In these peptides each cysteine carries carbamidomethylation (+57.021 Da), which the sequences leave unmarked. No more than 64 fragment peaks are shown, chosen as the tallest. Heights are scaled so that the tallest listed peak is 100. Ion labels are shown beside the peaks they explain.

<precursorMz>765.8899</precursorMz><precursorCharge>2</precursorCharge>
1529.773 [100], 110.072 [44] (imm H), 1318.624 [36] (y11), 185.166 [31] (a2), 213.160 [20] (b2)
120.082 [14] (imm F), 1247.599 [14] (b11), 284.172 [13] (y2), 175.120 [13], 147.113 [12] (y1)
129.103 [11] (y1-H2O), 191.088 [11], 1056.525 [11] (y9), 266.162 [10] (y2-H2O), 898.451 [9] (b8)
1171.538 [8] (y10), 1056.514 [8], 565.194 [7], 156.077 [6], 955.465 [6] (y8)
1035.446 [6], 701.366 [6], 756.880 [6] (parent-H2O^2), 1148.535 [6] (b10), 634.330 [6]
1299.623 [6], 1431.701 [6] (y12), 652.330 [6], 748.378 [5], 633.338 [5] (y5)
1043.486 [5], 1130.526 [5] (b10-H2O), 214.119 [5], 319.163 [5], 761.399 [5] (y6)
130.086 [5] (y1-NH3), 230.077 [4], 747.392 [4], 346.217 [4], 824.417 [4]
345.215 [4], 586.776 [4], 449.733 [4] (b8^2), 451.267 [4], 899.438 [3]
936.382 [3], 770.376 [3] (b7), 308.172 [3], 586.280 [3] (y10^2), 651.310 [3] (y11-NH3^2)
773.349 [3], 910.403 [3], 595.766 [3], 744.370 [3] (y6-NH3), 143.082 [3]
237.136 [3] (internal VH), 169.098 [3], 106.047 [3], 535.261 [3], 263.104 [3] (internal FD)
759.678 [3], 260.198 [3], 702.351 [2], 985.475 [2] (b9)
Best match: VLFDTGHQSYVHK
Chance of being right: 0.99
Competing matches: nothing close
Mods: none
Formula: C70H103N19O20
Error: +1.7 ppm
Explained intensity: 53%
Source protein: 1-deoxy-D-xylulose-5-phosphate synthase (dxs2, A0ABY3YX40)
Residues: 67-79

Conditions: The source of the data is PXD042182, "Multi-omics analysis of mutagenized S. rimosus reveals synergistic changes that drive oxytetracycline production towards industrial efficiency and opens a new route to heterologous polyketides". Sample source (organism): Streptomyces rimosus subsp. rimosus. Recorded for this sample: material: cells. The proteins were cleaved with trypsin. MS instrument: Q Exactive HF. The software merged each recognised isotope cluster into one peak at charge 1.